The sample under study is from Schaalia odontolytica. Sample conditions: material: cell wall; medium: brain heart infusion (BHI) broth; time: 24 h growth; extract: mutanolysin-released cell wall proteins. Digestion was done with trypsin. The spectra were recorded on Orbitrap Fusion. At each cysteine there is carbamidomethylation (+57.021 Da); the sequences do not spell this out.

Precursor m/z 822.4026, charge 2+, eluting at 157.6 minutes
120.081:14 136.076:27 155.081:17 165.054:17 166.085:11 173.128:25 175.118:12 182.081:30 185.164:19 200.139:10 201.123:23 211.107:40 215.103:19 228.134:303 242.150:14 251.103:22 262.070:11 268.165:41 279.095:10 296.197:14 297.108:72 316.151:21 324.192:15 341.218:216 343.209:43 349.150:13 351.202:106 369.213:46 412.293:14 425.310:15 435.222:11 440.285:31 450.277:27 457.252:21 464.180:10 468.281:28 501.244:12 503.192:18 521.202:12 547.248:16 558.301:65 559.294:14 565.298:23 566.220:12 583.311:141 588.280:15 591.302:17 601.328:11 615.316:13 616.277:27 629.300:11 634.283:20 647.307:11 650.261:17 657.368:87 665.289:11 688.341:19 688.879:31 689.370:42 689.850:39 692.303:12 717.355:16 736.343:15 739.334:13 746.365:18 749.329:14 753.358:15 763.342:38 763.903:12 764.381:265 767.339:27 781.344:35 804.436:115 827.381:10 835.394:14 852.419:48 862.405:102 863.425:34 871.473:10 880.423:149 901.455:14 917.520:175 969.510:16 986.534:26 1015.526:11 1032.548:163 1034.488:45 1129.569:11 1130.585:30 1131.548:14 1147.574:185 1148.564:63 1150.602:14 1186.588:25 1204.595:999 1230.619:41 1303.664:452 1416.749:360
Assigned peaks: 182.081 y1 +Y, 297.108 y2 +D, 764.381 y7, 634.283 b7, 781.344 b8 +F, 880.423 b9 +V, 1034.488 b11 +PG, 1147.574 b12 +L, 279.095 y2-H2O, 746.365 y7-H2O, 501.244 b6-H2O, 616.277 b7-H2O, 763.342 b8-H2O, 862.405 b9-H2O, 1129.569 b12-H2O, 1230.619 b13-H2O, 753.358 a8, 852.419 a9, 120.081 imm F, 136.076 imm Y
First choice: LGYGAGDFVPGLTVDY (confidence 90%)
Molecular formula: C77H110N16O24
Specificity: one end was not made by the enzyme
Residues the ladder does not order: L1-D7, P10-G11, T13-V14